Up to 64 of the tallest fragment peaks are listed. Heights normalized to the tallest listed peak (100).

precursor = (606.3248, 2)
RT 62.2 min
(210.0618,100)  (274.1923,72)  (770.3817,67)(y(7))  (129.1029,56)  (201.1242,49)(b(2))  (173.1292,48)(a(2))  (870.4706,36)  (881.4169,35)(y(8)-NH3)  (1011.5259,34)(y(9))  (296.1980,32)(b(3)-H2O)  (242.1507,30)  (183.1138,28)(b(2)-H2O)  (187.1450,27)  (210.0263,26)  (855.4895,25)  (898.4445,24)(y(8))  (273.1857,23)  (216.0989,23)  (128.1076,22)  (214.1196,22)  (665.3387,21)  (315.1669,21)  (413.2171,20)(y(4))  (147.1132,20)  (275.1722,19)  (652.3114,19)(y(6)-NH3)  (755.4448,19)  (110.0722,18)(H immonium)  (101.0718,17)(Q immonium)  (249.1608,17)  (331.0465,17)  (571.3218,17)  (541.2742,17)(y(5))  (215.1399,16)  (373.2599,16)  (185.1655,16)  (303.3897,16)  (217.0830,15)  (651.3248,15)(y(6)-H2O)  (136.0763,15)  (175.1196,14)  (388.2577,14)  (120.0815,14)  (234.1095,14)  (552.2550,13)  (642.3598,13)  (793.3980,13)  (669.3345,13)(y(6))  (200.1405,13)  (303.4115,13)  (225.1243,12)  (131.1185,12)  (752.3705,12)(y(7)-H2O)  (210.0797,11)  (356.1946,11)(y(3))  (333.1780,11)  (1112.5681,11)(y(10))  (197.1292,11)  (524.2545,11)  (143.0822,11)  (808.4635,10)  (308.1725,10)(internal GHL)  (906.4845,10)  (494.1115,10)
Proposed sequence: VTLQTQQGHLS
ID confidence: 99%
Explained intensity: 34%
Protein's organism: Drosophila melanogaster
Specificity: one end was not made by the enzyme
Residues the ladder does not order: H9-S11

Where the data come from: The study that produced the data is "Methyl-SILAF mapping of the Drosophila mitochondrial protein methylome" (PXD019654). Organism: Drosophila melanogaster. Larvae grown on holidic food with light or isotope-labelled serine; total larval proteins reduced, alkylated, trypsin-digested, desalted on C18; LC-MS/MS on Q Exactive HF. Protease used: trypsin. Fragmented by HCD.